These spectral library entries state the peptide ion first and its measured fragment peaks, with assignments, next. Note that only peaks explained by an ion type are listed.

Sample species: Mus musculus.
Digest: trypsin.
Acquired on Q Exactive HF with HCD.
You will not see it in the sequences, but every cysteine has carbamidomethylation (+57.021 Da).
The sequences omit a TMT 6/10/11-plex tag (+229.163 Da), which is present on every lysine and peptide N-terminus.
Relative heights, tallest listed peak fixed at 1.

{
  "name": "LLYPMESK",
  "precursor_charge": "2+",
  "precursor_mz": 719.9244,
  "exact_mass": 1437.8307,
  "peaks": [[136.076,0.05,"immonium Y"],[201.106,0.02,"int PM-CO"],[229.100,0.02,"int PM"],[230.170,1.00,"tag ion"],[315.259,0.26,"a1"],[343.254,0.57,"b1"],[358.143,0.04,"int PME"],[376.275,0.11,"y1"],[428.343,0.07,"a2"],[456.338,0.46,"b2"],[463.307,0.17,"y2"],[591.407,0.08,"a3"],[592.351,0.09,"y3"],[619.402,0.12,"b3"],[723.392,0.06,"y4"],[820.443,0.35,"y5"],[983.506,0.07,"y6"],[1096.586,0.01,"y7"]]
}
Match confidence: confident, 99%

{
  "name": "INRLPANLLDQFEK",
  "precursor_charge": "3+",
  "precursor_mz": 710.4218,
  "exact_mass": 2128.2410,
  "peaks": [[120.081,0.16,"immonium F"],[230.170,1.00,"tag ion"],[244.093,0.12,"int DQ"],[283.140,0.24,"int PAN"],[307.203,0.18,"b3 2+"],[315.259,0.10,"a1"],[343.254,0.15,"b1"],[355.231,0.08,"b4-NH3 2+"],[376.275,0.63,"y1"],[396.224,0.08,"int LPAN"],[447.789,0.07,"b6 2+"],[457.296,0.07,"b2"],[487.307,0.10,"y2-H2O"],[504.811,0.55,"b7 2+"],[561.353,0.18,"b8 2+"],[596.372,0.39,"b3-NH3"],[613.398,0.12,"b3"],[617.895,0.09,"b9 2+"],[652.387,0.37,"y3"],[675.409,0.47,"b10 2+"],[739.438,0.08,"b11 2+"],[762.435,0.07,"y4-H2O"],[763.418,0.25,"y4-NH3"],[780.445,0.27,"y4"],[877.544,0.11,"b6-NH3"],[895.472,0.30,"y5"],[991.589,0.21,"b7-NH3"],[1008.556,0.12,"y6"],[1008.615,0.21,"b7"],[1093.704,0.20,"a8"],[1121.699,0.07,"b8"],[1349.810,0.21,"b10"]]
}
Match confidence: confident, 99%

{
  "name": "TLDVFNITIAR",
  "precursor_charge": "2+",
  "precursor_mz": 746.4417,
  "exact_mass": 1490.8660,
  "peaks": [[120.081,0.53,"immonium F"],[158.092,0.19,"y1-NH3"],[175.119,0.71,"y1"],[187.144,0.11,"int IT-CO"],[200.140,0.06,"int NI-CO"],[215.139,0.09,"int IT"],[228.134,0.07,"int NI"],[229.119,0.05,"int LD"],[229.130,0.18,"y2-NH3"],[230.170,0.81,"tag ion"],[246.156,0.11,"y2"],[247.144,0.04,"int VF"],[262.119,0.22,"int FN"],[287.191,0.10,"y5 2+"],[303.222,0.22,"a1"],[328.187,0.05,"int LDV"],[331.217,0.34,"b1"],[342.214,0.05,"y3-NH3"],[359.240,0.09,"y3"],[361.187,0.10,"int VFN"],[416.307,0.05,"a2"],[444.302,0.12,"b2"],[460.288,0.10,"y4"],[476.214,0.04,"int DVFN"],[559.329,1.00,"b3"],[573.372,0.07,"y5"],[630.402,0.06,"a4"],[658.398,0.65,"b4"],[670.388,0.08,"y6-NH3"],[687.415,0.08,"y6"],[777.470,0.05,"a5"],[805.466,0.37,"b5"],[834.484,0.12,"y7"],[891.515,0.09,"a6"],[919.509,0.52,"b6"],[933.552,0.57,"y8"],[1032.597,0.08,"b7"],[1048.579,0.15,"y9"],[1115.629,0.09,"b8-H2O"],[1133.641,0.05,"b8"],[1161.663,0.14,"y10"]]
}
Match confidence: confident, 99%